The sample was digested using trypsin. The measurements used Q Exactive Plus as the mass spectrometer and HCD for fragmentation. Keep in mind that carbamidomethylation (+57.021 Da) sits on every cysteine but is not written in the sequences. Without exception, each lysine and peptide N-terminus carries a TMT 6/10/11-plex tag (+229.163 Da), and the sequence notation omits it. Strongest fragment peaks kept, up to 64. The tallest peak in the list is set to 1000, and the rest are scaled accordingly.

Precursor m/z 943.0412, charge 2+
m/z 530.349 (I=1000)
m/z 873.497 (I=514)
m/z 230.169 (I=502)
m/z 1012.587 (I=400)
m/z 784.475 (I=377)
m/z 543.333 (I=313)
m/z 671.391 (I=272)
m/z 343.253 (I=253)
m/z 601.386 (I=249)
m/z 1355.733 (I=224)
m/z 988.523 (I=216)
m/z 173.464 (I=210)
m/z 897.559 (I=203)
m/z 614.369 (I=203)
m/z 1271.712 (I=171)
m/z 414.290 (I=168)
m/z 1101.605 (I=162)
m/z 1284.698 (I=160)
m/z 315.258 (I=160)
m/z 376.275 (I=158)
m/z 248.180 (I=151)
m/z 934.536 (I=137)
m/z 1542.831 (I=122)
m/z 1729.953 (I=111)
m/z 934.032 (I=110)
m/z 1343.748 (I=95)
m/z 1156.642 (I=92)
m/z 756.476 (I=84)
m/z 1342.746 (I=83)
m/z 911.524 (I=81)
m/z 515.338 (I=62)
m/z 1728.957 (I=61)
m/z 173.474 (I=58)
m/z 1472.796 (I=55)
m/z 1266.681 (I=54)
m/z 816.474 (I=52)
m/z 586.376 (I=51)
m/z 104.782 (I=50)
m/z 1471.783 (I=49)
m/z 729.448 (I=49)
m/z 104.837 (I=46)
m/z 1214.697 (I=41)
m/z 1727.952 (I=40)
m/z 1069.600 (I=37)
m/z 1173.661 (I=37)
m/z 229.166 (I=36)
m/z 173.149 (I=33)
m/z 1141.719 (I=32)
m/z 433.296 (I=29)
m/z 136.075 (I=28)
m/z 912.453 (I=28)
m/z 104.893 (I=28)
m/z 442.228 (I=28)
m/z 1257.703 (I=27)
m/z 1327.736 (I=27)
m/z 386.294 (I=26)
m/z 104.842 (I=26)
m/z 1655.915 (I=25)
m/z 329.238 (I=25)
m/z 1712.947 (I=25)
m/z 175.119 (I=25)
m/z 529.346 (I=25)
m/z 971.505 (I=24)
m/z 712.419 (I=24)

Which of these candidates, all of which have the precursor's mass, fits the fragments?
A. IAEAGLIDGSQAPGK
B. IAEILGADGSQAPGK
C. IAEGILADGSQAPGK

It is A, IAEAGLIDGSQAPGK. Counting the matched b and y ions gives 26 for A, 20 for B and 20 for C.

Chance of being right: 99%
Peaks accounted for: 530.349 y3, 873.497 y7, 230.169 intact tag, 1012.587 b8, 784.475 b6, 543.333 b3, 671.391 b5, 343.253 b1, 601.386 y4, 1355.733 b12, 988.523 y8, 897.559 b7, 614.369 b4, 1271.712 y11, 414.290 b2, 1101.605 y9, 1284.698 b11, 315.258 a1, 376.275 y1, 934.536 parent-NH3++, 1542.831 y14, 934.032 parent-H2O++, 1343.748 y12 13C, 1156.642 b10, 756.476 a6, 1342.746 y12, 515.338 a3, 1472.796 y13 13C, 1266.681 b11-H2O, 816.474 y6, 586.376 a4, 1471.783 y13, 729.448 y5, 1214.697 y10, 1069.600 b9, 433.296 y2, 1327.736 a12, 386.294 a2, 971.505 y8-NH3, 712.419 y5-NH3